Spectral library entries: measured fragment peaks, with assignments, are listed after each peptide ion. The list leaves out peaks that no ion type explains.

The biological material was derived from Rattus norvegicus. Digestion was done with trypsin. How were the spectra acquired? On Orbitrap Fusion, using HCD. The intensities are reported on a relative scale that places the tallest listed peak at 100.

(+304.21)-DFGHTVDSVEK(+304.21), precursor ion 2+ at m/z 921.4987
305.215 92 intact tag
392.247 56 a1
420.242 94 b1
443.203 15 int. FGHT
451.320 100 y1
567.310 25 b2
580.363 33 y2
624.332 14 b3
733.395 14 a4
761.389 41 b4
766.464 33 y4
881.490 23 y5
912.992 12 parent-17(2+)
961.511 14 b6
1076.530 30 b7
1081.601 19 y7
Match confidence: 0.99

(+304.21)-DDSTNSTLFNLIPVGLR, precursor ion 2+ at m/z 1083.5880
158.092 4 y1-17
175.119 23 y1
197.128 4 int. PV
254.150 4 int. PVG
288.203 5 y2
305.214 12 intact tag
328.197 5 y3-17
345.224 9 y3
367.233 5 int. IPVG
420.241 35 b1
524.318 18 y5-17
535.268 47 b2
541.345 100 y5
622.299 11 b3
654.429 14 y6
723.347 8 b4
767.512 8 y7
837.390 15 b5
864.529 4 y8-17
881.555 12 y8
924.421 7 b6
1007.459 8 b7-18
1025.469 8 b7
1028.623 19 y9
1074.582 17 parent-18(2+)
1075.078 30 parent-17(2+)
1110.558 4 a8
1120.544 6 b8-18
1138.553 12 b8
1141.708 10 y10
1242.755 10 y11
1285.620 10 b9
1329.786 12 y12
1399.664 13 b10
1443.829 8 y13
1512.746 12 b11
1544.877 5 y14
1625.831 12 b12
1631.909 31 y15
1746.937 13 y16
Match confidence: 0.99

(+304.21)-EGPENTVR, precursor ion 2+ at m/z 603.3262
158.092 14 y1-17
173.128 7 int. TV-28
175.119 100 y1
198.087 7 int. NT-18
201.123 5 int. TV
216.098 7 int. NT
227.103 9 int. PE
257.161 12 y2-17
274.187 19 y2
284.124 10 int. GPE
305.214 8 intact tag
341.145 10 int. PEN
357.224 5 y3-18
358.208 4 y3-17
375.235 9 y3
398.167 8 int. GPEN
406.262 10 a1
434.257 42 b1
442.193 4 int. PENT
472.251 16 y4-17
473.268 6 b2-18
489.278 53 y4
491.278 37 b2
594.320 5 parent-18(2+)
689.378 6 a4
715.373 14 y6
717.374 33 b4
755.368 15 y7-17
772.395 94 y7
831.417 20 b5
904.469 4 a6
914.453 11 b6-18
932.464 12 b6
Match confidence: 0.99